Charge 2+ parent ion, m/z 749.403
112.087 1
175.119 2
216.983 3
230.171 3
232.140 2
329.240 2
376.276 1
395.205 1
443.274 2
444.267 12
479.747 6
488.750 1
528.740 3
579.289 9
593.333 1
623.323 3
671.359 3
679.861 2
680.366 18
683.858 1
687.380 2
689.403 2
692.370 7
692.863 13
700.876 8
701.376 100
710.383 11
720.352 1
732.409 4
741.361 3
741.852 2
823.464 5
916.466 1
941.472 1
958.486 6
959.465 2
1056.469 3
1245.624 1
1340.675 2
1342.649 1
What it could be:
#1 [TMT6plex]-EAQGYQSEK[TMT6plex] (confidence 60%)
#2 something else (confidence 40%)
Neutral mass: 1496.791 Da
Ion assignments: tag ion = 230.171, y1 = 376.276

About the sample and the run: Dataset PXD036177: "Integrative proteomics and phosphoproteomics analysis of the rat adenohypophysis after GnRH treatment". This one is from Rattus norvegicus. Sample conditions: material: adenohypophysis; multiplexed conditions: negative control and GnRH (gonadorelin) treated. The proteins were cleaved with trypsin. These are HCD spectra acquired on Q Exactive HF.